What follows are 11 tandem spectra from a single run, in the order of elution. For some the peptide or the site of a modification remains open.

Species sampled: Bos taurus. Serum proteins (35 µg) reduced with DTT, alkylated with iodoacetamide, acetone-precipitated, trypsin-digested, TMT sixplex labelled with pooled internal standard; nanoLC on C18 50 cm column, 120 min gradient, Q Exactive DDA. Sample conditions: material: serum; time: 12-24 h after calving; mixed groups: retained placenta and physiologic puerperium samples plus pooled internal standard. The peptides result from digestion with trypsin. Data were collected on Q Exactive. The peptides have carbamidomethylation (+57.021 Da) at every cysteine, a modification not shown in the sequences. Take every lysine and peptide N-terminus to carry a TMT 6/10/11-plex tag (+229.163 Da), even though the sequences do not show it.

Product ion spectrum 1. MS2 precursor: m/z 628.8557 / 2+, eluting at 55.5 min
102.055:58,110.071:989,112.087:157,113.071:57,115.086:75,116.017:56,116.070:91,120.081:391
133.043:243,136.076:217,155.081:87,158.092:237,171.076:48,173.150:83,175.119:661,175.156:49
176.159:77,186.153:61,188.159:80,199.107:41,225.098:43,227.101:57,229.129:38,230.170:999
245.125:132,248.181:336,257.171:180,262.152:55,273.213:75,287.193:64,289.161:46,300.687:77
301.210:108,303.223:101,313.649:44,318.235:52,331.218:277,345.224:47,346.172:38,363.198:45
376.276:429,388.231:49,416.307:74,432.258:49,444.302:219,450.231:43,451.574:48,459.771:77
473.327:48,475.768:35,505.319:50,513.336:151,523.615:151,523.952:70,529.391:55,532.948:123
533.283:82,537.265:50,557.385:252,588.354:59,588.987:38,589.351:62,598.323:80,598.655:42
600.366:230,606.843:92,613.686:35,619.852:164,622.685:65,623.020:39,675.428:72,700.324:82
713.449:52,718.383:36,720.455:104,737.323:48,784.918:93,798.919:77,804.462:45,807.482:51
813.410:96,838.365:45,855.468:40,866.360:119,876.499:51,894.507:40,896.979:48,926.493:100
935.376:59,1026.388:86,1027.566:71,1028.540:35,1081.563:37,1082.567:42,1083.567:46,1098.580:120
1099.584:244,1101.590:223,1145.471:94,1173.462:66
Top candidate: TLIYSSTSR
Match confidence: 75%
Could also be: none of these 25%
Measured neutral mass: 1255.697 Da
Peak annotations: 112.087 is imm. R-NH3, 136.076 is imm. Y, 158.092 is y1-NH3, 175.119 is y1, 230.170 is cleaved tag, 245.125 is y2-NH3, 262.152 is y2, 303.223 is a1, 331.218 is b1, 346.172 is y3-NH3, 363.198 is y3, 416.307 is a2, 444.302 is b2, 450.231 is y4, 529.391 is a3, 537.265 is y5, 557.385 is b3, 619.852 is prec-H2O(2+), 700.324 is y6, 720.455 is b4, 807.482 is b5, 813.410 is y7, 876.499 is b6-H2O, 894.507 is b6, 926.493 is y8

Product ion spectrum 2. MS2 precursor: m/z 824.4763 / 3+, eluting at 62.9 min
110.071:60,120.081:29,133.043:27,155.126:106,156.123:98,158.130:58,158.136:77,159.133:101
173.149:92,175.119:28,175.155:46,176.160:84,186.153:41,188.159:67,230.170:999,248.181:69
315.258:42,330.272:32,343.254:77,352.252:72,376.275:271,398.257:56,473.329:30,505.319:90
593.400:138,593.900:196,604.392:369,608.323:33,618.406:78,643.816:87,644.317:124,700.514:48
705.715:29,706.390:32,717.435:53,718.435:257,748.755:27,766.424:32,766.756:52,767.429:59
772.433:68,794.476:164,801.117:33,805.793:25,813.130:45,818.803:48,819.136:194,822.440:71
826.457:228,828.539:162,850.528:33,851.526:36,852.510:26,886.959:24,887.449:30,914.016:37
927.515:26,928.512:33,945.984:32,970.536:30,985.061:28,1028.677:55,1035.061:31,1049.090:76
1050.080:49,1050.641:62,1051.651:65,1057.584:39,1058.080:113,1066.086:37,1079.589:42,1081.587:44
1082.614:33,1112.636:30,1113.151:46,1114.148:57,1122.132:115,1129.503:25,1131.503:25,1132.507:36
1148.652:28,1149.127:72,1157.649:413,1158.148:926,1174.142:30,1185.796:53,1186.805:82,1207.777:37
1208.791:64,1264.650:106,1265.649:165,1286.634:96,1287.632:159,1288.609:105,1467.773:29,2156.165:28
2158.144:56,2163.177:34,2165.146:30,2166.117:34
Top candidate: LKECCDKPLLEK with a sodium ion in place of a proton (+21.982 Da); the site is not settled
Match confidence: 40%
Could also be: none of these 60%
Measured neutral mass: 2470.407 Da
Peak annotations: 133.043 is imm. C(cam), 230.170 is cleaved tag, 315.258 is a1, 343.254 is b1, 376.275 is y1, 505.319 is y2, 593.400 is y6(2+), 593.900 is y6(2+) isotope, 618.406 is y3, 643.816 is b6(2+), 644.317 is b6(2+) isotope, 700.514 is b2, 818.803 is prec-NH3(3+), 822.440 is b7(2+), 828.539 is y5, 851.526 is b3, 927.515 is b9(2+), 1185.796 is y6, 1286.634 is b6

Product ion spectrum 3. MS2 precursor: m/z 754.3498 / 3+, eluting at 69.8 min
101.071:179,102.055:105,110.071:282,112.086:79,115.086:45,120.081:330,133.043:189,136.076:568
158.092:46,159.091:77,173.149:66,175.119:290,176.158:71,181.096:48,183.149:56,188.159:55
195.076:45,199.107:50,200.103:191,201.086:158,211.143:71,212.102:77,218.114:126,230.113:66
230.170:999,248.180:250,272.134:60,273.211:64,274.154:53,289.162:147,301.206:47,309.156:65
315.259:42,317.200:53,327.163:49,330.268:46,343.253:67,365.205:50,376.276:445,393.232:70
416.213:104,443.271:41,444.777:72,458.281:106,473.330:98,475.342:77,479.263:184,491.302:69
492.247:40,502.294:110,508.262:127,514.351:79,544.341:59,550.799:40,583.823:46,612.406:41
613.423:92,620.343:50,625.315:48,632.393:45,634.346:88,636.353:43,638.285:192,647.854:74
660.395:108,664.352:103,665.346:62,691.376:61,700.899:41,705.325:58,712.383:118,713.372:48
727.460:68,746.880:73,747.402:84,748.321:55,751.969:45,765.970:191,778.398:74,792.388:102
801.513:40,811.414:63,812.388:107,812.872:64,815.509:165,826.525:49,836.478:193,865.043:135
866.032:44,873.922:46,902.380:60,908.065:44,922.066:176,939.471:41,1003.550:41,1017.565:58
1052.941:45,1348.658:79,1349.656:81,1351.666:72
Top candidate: LN(deam)DRLDYECVDGYENR
Match confidence: 99%
Measured neutral mass: 2260.028 Da
Peak annotations: 102.055 is imm. E, 112.086 is imm. R-NH3, 133.043 is imm. C(cam), 136.076 is imm. Y, 158.092 is y1-NH3, 175.119 is y1, 230.170 is cleaved tag, 272.134 is y2-NH3, 289.162 is y2, 315.259 is a1, 343.253 is b1, 365.205 is b4(2+), 458.281 is b2, 479.263 is b6(2+), 625.315 is b8(2+), 638.285 is y5, 705.325 is b9(2+), 712.383 is b4-NH3, 812.388 is b11(2+), 902.380 is y14(2+)

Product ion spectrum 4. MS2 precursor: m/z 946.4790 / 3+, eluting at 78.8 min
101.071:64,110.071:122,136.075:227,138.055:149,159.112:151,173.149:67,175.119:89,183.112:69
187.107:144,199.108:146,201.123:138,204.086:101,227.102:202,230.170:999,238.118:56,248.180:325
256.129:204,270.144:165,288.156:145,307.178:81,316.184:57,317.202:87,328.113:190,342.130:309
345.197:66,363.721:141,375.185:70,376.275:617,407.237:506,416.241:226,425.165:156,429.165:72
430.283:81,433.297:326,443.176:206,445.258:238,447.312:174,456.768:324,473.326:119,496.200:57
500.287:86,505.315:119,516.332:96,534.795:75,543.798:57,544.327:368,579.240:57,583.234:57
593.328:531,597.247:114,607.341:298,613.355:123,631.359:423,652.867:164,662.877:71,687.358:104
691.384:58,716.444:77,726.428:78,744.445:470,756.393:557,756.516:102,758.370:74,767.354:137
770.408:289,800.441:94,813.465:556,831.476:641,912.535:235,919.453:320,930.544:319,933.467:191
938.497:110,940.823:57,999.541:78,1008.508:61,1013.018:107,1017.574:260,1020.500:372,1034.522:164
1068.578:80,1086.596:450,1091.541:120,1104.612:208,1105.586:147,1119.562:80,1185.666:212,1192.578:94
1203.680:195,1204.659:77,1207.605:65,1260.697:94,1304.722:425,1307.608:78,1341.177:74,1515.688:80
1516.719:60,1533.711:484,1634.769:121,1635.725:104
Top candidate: SQVSLSVSSVTPEDTASYYCAK
Match confidence: 75%
Could also be: none of these 25%
Measured neutral mass: 2836.415 Da
Peak annotations: 101.071 is imm. Q, 136.075 is imm. Y, 159.112 is int(VS-CO), 183.112 is int(SL-H2O), 187.107 is int(VS), 199.108 is int(TP), 201.123 is int(SL), 227.102 is int(PE), 230.170 is cleaved tag, 270.144 is int(SLS-H2O), 288.156 is int(SLS), 317.202 is b1, 342.130 is int(PED), 375.185 is int(SSVT), 376.275 is y1, 430.283 is y2-NH3, 443.176 is int(TPED), 445.258 is b2, 447.312 is y2, 516.332 is a3, 544.327 is b3, 607.341 is y3, 613.355 is b4-H2O, 631.359 is b4, 716.444 is a5, 726.428 is b5-H2O, 744.445 is b5, 767.354 is y11(2+), 770.408 is y4, 813.465 is b6-H2O, 831.476 is b6, 912.535 is b7-H2O, 930.544 is b7, 933.467 is y5, 1017.574 is b8, 1020.500 is y6, 1086.596 is b9-H2O, 1091.541 is y7, 1104.612 is b9, 1185.666 is b10-H2O, 1192.578 is y8, 1203.680 is b10, 1304.722 is b11, 1307.608 is y9, 1515.688 is y11-H2O, 1533.711 is y11, 1634.769 is y12

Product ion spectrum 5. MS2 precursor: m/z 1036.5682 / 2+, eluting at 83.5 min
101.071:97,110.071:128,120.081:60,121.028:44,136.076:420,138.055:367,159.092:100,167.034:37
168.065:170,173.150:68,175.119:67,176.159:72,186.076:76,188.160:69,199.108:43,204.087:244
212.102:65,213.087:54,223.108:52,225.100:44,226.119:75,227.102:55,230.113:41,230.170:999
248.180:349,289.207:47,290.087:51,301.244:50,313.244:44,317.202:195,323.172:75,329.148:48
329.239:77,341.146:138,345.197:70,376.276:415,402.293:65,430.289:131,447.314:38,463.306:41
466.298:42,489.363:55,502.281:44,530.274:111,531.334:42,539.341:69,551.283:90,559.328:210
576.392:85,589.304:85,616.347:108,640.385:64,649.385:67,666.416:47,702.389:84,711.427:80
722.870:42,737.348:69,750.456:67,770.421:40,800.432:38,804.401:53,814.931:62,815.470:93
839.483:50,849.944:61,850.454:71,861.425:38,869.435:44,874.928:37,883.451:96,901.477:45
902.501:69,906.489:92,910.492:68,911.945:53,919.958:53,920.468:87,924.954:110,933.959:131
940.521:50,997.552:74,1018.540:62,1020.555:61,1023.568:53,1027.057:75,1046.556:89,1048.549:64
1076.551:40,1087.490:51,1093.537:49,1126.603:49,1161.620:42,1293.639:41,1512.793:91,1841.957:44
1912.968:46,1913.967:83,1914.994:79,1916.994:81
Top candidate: SLEGPSTFLCSSSLK via the M+1 peak
Match confidence: 99%
Taxon: Bos taurus | Measured neutral mass: 2071.122 Da (M+1 peak)
Peak annotations: 120.081 is imm. F, 230.170 is cleaved tag, 289.207 is a1, 317.202 is b1, 376.276 is y1, 402.293 is a2, 430.289 is b2, 489.363 is y2, 531.334 is a3, 559.328 is b3, 576.392 is y3, 616.347 is b4, 750.456 is y5, 800.432 is b6, 901.477 is b7, 910.492 is y6, 1020.555 is a8, 1023.568 is y7, 1027.057 is prec-H2O(2+), 1048.549 is b8, 1161.620 is b9, 1512.793 is y12

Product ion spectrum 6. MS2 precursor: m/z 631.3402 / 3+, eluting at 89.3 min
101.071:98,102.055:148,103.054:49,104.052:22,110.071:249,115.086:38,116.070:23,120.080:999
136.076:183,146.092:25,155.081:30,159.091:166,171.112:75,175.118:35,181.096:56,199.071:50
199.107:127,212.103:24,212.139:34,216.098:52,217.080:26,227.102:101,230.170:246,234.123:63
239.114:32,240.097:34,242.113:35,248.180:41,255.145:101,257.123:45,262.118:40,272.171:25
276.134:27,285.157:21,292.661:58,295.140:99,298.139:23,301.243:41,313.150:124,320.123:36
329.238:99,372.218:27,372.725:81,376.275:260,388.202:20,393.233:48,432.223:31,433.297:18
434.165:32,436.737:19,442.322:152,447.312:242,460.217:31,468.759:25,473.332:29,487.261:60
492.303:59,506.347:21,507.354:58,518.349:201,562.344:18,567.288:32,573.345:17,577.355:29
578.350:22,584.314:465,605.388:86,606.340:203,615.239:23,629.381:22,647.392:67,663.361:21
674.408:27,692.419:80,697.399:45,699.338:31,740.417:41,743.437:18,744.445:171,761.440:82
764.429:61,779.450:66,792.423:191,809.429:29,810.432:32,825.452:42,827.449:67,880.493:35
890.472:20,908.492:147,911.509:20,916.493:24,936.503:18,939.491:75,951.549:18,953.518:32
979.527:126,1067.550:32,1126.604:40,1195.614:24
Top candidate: YVNWFQQIPGSAPR
Match confidence: 99%
Measured neutral mass: 1890.999 Da
Peak annotations: 101.071 is imm. Q, 120.080 is imm. F, 136.076 is imm. Y, 159.091 is imm. W, 175.118 is y1, 216.098 is int(GSA), 230.170 is cleaved tag, 242.113 is int(PGS), 255.145 is y2-NH3, 272.171 is y2, 292.661 is y6(2+), 313.150 is int(PGSA), 393.233 is b1, 487.261 is y5, 492.303 is b2, 567.288 is y6-NH3, 578.350 is a3, 584.314 is y6, 606.340 is b3, 697.399 is y7, 764.429 is a4, 792.423 is b4, 825.452 is y8, 939.491 is b5, 953.518 is y9, 1067.550 is b6, 1195.614 is b7

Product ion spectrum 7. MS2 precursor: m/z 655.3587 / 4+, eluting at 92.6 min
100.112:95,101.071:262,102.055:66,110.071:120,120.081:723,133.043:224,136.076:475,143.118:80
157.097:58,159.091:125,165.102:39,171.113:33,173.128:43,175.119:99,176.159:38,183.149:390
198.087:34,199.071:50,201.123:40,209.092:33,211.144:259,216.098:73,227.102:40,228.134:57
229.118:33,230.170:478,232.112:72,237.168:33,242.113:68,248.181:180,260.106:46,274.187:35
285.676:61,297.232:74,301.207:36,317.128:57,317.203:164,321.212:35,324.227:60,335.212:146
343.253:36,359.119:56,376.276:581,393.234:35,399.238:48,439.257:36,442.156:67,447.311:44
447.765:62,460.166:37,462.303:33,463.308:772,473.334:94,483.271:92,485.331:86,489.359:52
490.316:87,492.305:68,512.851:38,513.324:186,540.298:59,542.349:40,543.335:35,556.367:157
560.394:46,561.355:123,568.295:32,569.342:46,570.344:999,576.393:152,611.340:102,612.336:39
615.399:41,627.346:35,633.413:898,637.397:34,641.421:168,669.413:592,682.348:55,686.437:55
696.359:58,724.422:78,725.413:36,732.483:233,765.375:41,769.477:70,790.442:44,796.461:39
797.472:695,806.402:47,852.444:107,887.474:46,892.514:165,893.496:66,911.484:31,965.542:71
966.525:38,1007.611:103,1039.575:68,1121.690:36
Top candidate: SPVGVQPILN(deam)ENTFCVGLSK
Match confidence: 55%
Could also be: SPVGVQPILNEN(deam)TFCVGLSK 40%
Positional isomers that this scan does not fully resolve.
Taxon: Bos taurus | Measured neutral mass: 2617.406 Da
Peak annotations (top candidate): 101.071 is imm. Q, 102.055 is imm. E, 120.081 is imm. F, 133.043 is imm. C(cam), 143.118 is int(GL-CO), 157.097 is int(VG), 171.113 is int(GL), 173.128 is int(LS-CO), 183.149 is int(PI-CO), 198.087 is int(NT-H2O), 201.123 is int(LS), 211.144 is int(PI), 216.098 is int(NT), 228.134 is int(VQ), 229.118 is int(LN(deam)), 230.170 is cleaved tag, 232.112 is int(CV-CO), 260.106 is int(CV), 317.128 is int(CVG), 317.203 is b1, 324.227 is int(PIL), 359.119 is int(N(deam)EN), 376.276 is y1, 439.257 is int(PILN(deam)), 460.166 is int(N(deam)ENT), 463.308 is y2, 485.331 is a3, 513.324 is b3, 542.349 is a4, 568.295 is int(PILN(deam)E), 570.344 is b4, 576.393 is y3, 615.399 is y4-H2O, 633.413 is y4, 641.421 is a5, 669.413 is b5, 732.483 is y5, 769.477 is a6, 797.472 is b6, 892.514 is y6, 911.484 is y14(2+), 1007.611 is b8, 1039.575 is y7

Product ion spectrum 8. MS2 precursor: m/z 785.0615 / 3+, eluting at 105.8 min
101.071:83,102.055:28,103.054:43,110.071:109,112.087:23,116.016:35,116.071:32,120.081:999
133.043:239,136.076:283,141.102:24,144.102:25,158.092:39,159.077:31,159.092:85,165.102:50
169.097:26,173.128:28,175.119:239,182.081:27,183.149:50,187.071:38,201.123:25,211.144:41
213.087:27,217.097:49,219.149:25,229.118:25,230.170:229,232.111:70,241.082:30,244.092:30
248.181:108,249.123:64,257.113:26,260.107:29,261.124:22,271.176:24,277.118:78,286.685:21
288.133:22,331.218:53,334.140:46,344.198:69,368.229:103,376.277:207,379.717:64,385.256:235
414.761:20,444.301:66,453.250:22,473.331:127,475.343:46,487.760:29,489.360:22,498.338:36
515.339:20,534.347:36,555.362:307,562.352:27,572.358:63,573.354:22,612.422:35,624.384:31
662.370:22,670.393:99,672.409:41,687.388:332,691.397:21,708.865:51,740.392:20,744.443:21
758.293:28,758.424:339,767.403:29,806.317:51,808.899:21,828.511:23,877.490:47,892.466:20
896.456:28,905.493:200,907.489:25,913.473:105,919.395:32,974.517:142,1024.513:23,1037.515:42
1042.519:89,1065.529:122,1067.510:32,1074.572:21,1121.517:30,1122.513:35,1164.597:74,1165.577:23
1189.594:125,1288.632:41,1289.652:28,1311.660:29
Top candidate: TLQDAFCVFEENN(deam)GLPLR
Match confidence: 99%
Taxon: Bos taurus | Measured neutral mass: 2352.163 Da
Peak annotations: 101.071 is imm. Q, 102.055 is imm. E, 112.087 is imm. R-NH3, 120.081 is imm. F, 133.043 is imm. C(cam), 158.092 is y1-NH3, 159.077 is int(DA-CO), 175.119 is y1, 183.149 is int(LP-CO), 187.071 is int(DA), 211.144 is int(LP), 230.170 is cleaved tag, 232.111 is int(CV-CO), 244.092 is int(QD), 249.123 is int(FE-CO), 260.107 is int(CV), 271.176 is y2-NH3, 277.118 is int(FE), 331.218 is b1, 334.140 is int(DAF), 368.229 is y3-NH3, 385.256 is y3, 444.301 is b2, 498.338 is y4, 555.362 is y5, 572.358 is b3, 670.393 is y6, 687.388 is b4, 758.424 is b5, 767.403 is y7-NH3, 896.456 is y8-NH3, 905.493 is b6, 913.473 is y8, 1024.513 is y9-H2O, 1042.519 is y9, 1065.529 is b7, 1164.597 is b8, 1189.594 is y10, 1311.660 is b9

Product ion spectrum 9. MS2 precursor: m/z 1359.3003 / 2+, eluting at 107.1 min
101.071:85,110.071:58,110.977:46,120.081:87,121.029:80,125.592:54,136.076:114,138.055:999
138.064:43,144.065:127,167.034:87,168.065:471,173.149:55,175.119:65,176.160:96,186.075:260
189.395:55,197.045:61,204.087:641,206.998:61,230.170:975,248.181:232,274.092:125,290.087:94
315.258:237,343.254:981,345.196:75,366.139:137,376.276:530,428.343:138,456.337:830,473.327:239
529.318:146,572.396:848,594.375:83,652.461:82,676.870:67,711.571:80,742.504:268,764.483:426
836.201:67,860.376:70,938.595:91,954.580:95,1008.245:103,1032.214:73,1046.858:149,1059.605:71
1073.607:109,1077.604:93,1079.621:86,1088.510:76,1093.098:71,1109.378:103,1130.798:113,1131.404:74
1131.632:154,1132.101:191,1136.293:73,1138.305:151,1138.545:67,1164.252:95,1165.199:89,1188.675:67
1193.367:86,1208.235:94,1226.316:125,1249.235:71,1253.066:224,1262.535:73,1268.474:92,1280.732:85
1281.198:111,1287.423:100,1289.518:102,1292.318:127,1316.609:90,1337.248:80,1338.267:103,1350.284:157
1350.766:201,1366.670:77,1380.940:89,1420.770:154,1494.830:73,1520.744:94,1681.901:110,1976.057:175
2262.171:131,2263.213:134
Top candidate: LLPVGQTVFITIETPDGIPVK + a sodium ion in place of a proton (+21.982 Da) (site open)
Match confidence: 40%
Could also be: none of these 60%
Measured neutral mass: 2716.586 Da
Peak annotations: 101.071 is imm. Q, 120.081 is imm. F, 230.170 is cleaved tag, 315.258 is a1, 343.254 is b1, 376.276 is y1, 428.343 is a2, 456.337 is b2, 572.396 is y3, 652.461 is b4, 742.504 is y5, 938.595 is b7, 954.580 is y7, 1131.632 is y19(2+), 1350.284 is prec-H2O(2+), 1350.766 is prec-NH3(2+), 1420.770 is y11

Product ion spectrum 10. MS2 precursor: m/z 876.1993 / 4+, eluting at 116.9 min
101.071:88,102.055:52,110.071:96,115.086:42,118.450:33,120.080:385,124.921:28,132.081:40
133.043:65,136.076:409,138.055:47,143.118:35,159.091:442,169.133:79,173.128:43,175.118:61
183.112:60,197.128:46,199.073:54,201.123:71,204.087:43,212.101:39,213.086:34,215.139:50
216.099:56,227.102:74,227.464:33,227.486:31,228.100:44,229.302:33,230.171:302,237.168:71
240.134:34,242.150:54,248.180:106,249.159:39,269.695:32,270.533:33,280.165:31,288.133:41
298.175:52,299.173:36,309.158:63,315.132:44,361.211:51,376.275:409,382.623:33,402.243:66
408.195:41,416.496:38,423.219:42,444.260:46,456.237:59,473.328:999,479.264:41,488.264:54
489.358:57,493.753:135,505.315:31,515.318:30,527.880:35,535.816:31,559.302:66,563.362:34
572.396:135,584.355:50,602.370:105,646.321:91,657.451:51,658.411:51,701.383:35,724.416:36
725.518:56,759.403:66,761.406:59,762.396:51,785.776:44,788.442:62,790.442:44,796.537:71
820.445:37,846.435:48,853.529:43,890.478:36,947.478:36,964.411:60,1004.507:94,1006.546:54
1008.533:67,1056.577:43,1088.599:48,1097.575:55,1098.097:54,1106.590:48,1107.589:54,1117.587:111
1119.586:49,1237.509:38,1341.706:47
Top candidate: MPMGLSTGLIADSQIQASEFWGYWEPK via the M+1 peak
Match confidence: 98%
Taxon: Bos taurus | Measured neutral mass: 3500.768 Da (M+1 peak)
Peak annotations: 101.071 is imm. Q, 102.055 is imm. E, 120.080 is imm. F, 136.076 is imm. Y, 159.091 is imm. W, 173.128 is int(LS-CO), 183.112 is int(LS-H2O), 201.123 is int(LS), 216.099 is int(SQ), 227.102 is int(EP), 230.171 is cleaved tag, 237.168 is y2(2+), 242.150 is int(QI), 361.211 is b1, 376.275 is y1, 473.328 is y2, 584.355 is y3-H2O, 602.370 is y3, 646.321 is b4, 759.403 is b5, 788.442 is y4, 846.435 is b6, 947.478 is b7, 1004.507 is b8, 1008.533 is y6, 1117.587 is b9, 1341.706 is y8

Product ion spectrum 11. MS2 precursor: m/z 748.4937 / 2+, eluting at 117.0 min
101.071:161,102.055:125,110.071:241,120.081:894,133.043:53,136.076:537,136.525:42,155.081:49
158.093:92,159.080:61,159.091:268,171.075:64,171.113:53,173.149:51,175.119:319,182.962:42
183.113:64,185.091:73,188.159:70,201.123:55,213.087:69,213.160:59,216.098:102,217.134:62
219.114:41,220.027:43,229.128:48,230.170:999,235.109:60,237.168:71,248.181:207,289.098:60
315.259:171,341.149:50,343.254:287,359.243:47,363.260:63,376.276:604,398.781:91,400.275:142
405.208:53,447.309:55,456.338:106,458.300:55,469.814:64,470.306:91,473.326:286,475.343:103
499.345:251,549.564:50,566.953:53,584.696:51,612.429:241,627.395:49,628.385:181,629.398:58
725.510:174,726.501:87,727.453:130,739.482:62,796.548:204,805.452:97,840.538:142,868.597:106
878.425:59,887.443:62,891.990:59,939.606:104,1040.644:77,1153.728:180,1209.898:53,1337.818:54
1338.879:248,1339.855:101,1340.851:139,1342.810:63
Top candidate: LLGN(deam)VLVVVLAR
Match confidence: 98%
Measured neutral mass: 1494.973 Da
Peak annotations: 158.093 is y1-NH3, 175.119 is y1, 229.128 is y2-NH3, 230.170 is cleaved tag, 315.259 is a1, 343.254 is b1, 359.243 is y3, 456.338 is b2, 628.385 is b4, 727.453 is b5, 739.482 is prec-H2O(2+), 840.538 is b6, 868.597 is y8, 939.606 is b7, 1040.644 is y10, 1153.728 is y11